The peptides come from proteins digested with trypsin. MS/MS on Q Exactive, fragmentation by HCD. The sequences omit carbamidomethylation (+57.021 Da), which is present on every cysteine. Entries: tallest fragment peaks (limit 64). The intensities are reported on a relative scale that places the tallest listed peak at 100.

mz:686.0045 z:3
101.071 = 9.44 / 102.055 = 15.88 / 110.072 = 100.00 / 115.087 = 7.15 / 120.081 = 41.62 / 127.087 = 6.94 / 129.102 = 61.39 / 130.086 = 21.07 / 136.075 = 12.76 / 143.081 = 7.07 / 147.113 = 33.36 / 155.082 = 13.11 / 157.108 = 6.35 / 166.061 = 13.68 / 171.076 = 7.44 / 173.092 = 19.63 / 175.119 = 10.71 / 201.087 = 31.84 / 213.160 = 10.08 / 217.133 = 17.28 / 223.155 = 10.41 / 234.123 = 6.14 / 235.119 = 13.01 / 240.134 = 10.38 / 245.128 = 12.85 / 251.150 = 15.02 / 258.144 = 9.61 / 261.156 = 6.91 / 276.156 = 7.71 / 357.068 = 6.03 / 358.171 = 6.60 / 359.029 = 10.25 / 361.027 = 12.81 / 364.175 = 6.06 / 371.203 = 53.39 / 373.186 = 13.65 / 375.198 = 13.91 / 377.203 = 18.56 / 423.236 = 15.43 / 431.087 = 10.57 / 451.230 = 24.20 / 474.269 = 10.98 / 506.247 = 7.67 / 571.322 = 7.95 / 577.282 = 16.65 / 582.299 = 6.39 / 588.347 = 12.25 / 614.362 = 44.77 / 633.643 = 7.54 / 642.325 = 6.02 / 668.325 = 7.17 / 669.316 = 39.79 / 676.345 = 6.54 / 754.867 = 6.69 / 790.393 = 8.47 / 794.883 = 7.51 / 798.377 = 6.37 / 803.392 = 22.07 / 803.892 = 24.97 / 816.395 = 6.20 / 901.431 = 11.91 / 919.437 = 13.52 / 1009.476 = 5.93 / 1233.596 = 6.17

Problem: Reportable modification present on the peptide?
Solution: No.

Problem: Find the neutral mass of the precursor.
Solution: M = (m/z − 1.00728) × 3 = 2054.992 Da.

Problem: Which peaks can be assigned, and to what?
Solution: immonium Q (101.071), immonium E (102.055), immonium H (110.072), immonium F (120.081), y1-H2O (129.102), y1-NH3 (130.086), y1 (147.113), a2 (173.092), b2 (201.087), internal PF-CO (217.133), internal IH-CO (223.155), internal HP (235.119), internal PF (245.128), internal IH (251.150), y2-H2O (258.144), y2 (276.156), internal PFQ (373.186), y3 (377.203), a4 (423.236), b4 (451.230), y4 (506.247), y5 (577.282), y6 (676.345), y13(2+) (754.867), y7 (790.393), y14-NH3(2+) (794.883), y14(2+) (803.392), y14(2+) isotope (803.892), y8-H2O (901.431), y8 (919.437), b9 (1009.476), y11 (1233.596)

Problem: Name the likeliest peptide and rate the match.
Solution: AEIHPFQGEKENVAETEK
How sure: confident

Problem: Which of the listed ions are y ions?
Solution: y1, y2, y3, y4, y5, y6, y7, y8, y11, y13 and y14.

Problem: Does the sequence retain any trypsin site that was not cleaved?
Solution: The enzyme failed to cut after K10, giving a count of 1.